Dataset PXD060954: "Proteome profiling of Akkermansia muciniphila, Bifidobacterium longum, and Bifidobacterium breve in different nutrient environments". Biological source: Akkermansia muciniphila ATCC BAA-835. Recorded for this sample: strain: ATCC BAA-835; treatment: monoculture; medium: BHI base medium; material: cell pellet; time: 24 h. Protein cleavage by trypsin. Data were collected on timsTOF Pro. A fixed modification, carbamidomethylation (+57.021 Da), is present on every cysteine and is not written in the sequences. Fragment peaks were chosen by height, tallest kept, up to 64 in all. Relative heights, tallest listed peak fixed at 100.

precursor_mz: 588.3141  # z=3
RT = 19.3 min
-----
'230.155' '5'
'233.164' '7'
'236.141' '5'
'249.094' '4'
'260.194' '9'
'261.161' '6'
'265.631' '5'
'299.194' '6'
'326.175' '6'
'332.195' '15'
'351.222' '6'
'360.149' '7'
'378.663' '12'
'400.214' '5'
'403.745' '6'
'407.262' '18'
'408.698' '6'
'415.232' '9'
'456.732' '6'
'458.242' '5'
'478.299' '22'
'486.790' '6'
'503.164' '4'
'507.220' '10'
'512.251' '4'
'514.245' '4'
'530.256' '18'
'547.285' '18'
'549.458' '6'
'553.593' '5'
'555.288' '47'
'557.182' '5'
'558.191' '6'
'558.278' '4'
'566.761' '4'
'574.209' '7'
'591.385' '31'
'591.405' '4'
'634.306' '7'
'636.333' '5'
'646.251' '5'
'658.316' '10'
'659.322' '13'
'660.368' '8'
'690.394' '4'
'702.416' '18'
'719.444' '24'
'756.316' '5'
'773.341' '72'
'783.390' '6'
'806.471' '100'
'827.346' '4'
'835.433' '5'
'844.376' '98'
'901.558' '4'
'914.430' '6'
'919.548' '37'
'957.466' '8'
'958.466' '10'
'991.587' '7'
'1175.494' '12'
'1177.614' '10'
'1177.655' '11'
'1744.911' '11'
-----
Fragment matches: {"260.194": "y2", "407.262": "y3", "478.299": "y4", "591.385": "y5", "719.444": "y6", "806.471": "y7", "403.745": "y7++", "919.548": "y8", "415.232": "b5", "530.256": "b6", "265.631": "b6++", "658.316": "b7", "773.341": "b8", "844.376": "b9", "957.466": "b10", "702.416": "y6-NH3", "901.558": "y8-H2O", "486.790": "y9-H2O++", "512.251": "b6-H2O", "756.316": "b8-NH3", "378.663": "b8-NH3++", "827.346": "b9-NH3", "514.245": "b11-NH3++", "634.306": "b13-H2O++", "233.164": "int(FI-CO)", "261.161": "int(FI)", "332.195": "int(LAF)", "958.466": "b10 13C"}
Candidate: KAASGDQDALSQLAFIK (high)
Modified residues: none | Calculated mass: 1761.9261 Da | Precursor mass error: -3.2 ppm | Backbone bonds with an ion: 11 of 16 | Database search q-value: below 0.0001 | Protein: Sel1 domain protein repeat-containing protein (Amuc_2163, B2UPU2) | Species: Akkermansia muciniphila | Neutral mass: 1761.920 Da | Stretches of unproven order: K1-G5, I16-K17